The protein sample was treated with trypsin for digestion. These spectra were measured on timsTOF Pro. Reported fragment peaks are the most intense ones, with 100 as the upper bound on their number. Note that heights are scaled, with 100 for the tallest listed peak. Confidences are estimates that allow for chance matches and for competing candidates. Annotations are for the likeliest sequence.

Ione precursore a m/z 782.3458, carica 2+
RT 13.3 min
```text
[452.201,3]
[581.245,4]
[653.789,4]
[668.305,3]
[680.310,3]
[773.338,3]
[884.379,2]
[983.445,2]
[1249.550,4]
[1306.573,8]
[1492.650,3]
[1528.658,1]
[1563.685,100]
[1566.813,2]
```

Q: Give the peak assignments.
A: y6 = 668.31, y8 = 884.38, y9 = 983.45, y11 = 1249.55, y12 = 1306.57, y12^2 = 653.79, y13 = 1492.65, b4 = 452.20, b5 = 581.25, b6 = 680.31, prec-H2O^2 = 773.34, prec = 1563.69

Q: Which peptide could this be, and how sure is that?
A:
1) AWGHEVTDMGTMTK [99%]

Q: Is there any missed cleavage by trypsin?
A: None.